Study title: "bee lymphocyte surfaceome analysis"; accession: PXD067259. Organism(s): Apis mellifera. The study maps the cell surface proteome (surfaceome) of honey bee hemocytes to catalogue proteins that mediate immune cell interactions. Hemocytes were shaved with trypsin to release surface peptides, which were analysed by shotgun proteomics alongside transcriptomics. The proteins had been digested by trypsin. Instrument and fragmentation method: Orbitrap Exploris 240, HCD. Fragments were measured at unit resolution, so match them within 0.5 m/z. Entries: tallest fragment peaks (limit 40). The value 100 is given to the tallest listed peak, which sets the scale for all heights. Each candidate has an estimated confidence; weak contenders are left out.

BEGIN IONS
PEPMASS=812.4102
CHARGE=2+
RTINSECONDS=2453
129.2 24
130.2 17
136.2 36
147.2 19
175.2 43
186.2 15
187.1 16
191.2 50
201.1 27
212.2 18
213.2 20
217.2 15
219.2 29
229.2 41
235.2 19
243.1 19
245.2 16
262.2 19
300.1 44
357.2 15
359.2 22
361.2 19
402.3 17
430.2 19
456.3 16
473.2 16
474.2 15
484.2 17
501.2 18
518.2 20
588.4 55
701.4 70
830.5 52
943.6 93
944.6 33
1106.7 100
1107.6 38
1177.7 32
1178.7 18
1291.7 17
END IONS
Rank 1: AFNNAYLELGGLGER (very high, 99%)
Modifications: none
Chemical formula: C72H110N20O23
Monoisotopic mass: 1622.8053 Da
Precursor mass error: +0.4 ppm
Matched intensity: 66%
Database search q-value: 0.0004
Protein's organism: Apis mellifera
Observed mass: 1622.806 Da
Termini: one end was not made by the enzyme
Fragment annotation: 175.2: y1 | 361.2: y3 | 588.4: y6 | 701.4: y7 | 830.5: y8 | 943.6: y9 | 1106.7: y10 | 1177.7: y11 | 1291.7: y12 | 219.2: b2 | 518.2: b5 | 456.3: y4-18 | 201.1: b2-18 | 430.2: b4-17 | 501.2: b5-17 | 191.2: a2 | 136.2: Imm-Y | 944.6: y9+i | 1107.6: y10+i | 1178.7: y11+i